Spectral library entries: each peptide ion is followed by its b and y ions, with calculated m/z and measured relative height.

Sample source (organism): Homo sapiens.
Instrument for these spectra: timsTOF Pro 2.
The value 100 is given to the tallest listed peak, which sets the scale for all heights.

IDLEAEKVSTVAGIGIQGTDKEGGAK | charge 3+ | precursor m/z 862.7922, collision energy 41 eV
461.235	88	y5
471.245	55	b4
543.787	87	b10^2
580.799	90	y12^2
589.330	51	y6
637.341	100	y13^2
665.852	81	y14^2
671.325	62	b6
742.404	85	b15^2
805.405	72	y8
844.944	67	y18^2
862.427	99	y9
862.975	56	b17^2
898.488	42	b8
958.526	53	y20^2
990.485	68	y10
1058.566	92	y22^2
1086.568	57	b10
1103.569	69	y11
1160.591	49	y12
1185.636	45	b11
1220.632	15	b25^2
1313.695	27	b13
1330.696	37	y14
1401.733	43	y15
1426.779	14	b14

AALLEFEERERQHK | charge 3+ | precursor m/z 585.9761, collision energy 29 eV
256.166	32	b3
369.250	27	b4
491.762	25	y7^2
498.292	20	b5
556.284	38	y8^2
568.331	25	y4
629.818	44	y9^2
672.849	25	b11^2
694.339	94	y10^2
736.878	39	b12^2
750.881	63	y11^2
774.403	28	b7
805.408	40	b13^2
807.423	100	y12^2
842.942	28	y13^2

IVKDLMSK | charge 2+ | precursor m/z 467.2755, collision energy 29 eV
234.145	24	y2
365.185	25	y3
456.282	35	b4
478.269	46	y4
569.366	20	b5
593.296	69	y5
700.406	26	b6
721.391	100	y6
787.438	27	b7
820.460	67	y7

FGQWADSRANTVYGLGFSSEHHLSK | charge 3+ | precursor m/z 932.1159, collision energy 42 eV
234.145	60	y2
484.288	100	y4
519.235	37	b4
731.360	70	y13^2
862.413	67	b16^2
924.453	13	y8
1128.543	12	y10
1461.712	14	y13
1496.692	37	b13

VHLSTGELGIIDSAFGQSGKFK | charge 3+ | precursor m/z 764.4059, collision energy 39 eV
237.135	68	b2
294.181	79	y2
350.219	38	b3
437.251	53	b4
447.738	82	b9^2
449.743	5	y8^2
479.298	54	y4
504.280	60	b10^2
528.777	52	y10^2
560.822	82	b11^2
566.330	54	y5
586.291	83	y11^2
595.320	65	b6
618.335	69	b12^2
642.833	79	y12^2
694.388	50	y6
697.370	33	b14^2
724.362	51	b7
727.886	66	y14^2
751.410	66	y7
837.446	39	b8
877.460	41	y17^2
894.468	59	b9
898.478	35	y8
969.515	42	y9
971.499	49	y19^2
999.518	40	b20^2
1007.552	69	b10
1028.042	100	y20^2
1056.547	76	y10
1073.052	47	b21^2
1120.636	28	b11
1171.574	27	y11
1284.658	24	y12
1393.732	29	b14
1397.742	37	y13
1454.764	38	y14
1567.848	34	y15

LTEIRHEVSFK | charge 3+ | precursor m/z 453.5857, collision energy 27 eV
294.181	54	y2
381.213	77	y3
480.282	56	y4
489.772	67	b8^2
508.288	59	y8^2
572.809	84	y9^2
606.822	96	b10^2
609.324	58	y5
623.333	88	y10^2
746.383	24	y6
750.426	44	b6
879.468	56	b7
902.484	100	y7
1065.569	31	b9

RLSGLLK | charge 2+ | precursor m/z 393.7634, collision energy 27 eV
260.197	28	y2
357.224	28	b3
414.246	40	b4
527.330	100	b5
630.419	24	y6
640.414	35	b6

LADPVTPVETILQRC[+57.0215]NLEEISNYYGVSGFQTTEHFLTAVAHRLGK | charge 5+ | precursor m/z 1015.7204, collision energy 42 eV
300.155	31	b3
397.208	20	b4
496.277	75	b5
597.324	41	b6
610.378	46	y5
681.415	69	y6
780.484	26	y7
790.439	64	y14^2
904.992	25	y16^2
922.488	33	b9
961.014	38	b17^2
978.526	51	y17^2
1007.037	63	y18^2
1025.536	48	b18^2
1050.553	73	y19^2
1090.057	41	b19^2
1100.087	33	y20^2
1128.598	42	y21^2
1146.599	100	b20^2
1210.130	55	y22^2
1212.721	29	y11
1247.136	41	b22^2
1249.704	33	b12
1291.661	31	y23^2
1328.668	26	b23^2
1392.199	40	y25^2
1438.710	45	b25^2
1488.245	85	b26^2

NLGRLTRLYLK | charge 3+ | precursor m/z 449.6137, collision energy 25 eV
285.156	52	b3
406.248	53	b7^2
423.260	62	y3
441.257	52	b4
453.792	43	y7^2
462.791	77	b8^2
531.843	54	y8^2
544.322	100	b9^2
554.341	65	b5
560.353	57	y9^2
600.864	47	b10^2
616.896	90	y10^2
655.389	24	b6
906.577	59	y7
924.574	19	b8

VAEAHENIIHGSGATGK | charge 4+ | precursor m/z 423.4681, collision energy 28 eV
204.134	60	y2
305.182	40	y3
357.680	51	y8^2
371.193	100	b4
433.241	29	y5
520.273	28	y6
577.294	36	y7
714.353	77	y8
827.437	28	y9
864.421	34	b8
940.521	38	y10

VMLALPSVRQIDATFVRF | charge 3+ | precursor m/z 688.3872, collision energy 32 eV
231.116	13	b2
344.200	34	b3
415.237	12	b4
528.321	19	b5
548.321	12	b10^2
568.324	13	y4
625.374	5	b6
626.844	19	y10^2
669.372	4	y5
719.894	7	y12^2
740.409	19	y6
748.419	11	b14^2
768.420	100	y13^2
824.962	36	y14^2
855.436	18	y7
860.481	51	y15^2
917.023	34	y16^2
949.538	6	b17^2
968.520	5	y8
982.543	11	y17^2
1095.634	5	b10

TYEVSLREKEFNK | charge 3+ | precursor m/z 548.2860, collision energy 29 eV
261.156	7	y2
265.118	7	b2
394.161	10	b3
408.224	4	y3
475.756	4	y7^2
493.229	4	b4
532.298	7	y8^2
537.267	4	y4
575.814	17	y9^2
580.261	4	b5
618.317	4	b10^2
625.349	24	y10^2
665.362	8	y5
689.870	100	y11^2
691.851	2	b11^2
693.345	1	b6
748.873	7	b12^2
771.402	27	y12^2
794.404	5	y6
950.505	6	y7
978.489	1	b8
1063.589	3	y8
1106.584	3	b9
1150.621	4	y9
1235.627	3	b10
1249.690	4	y10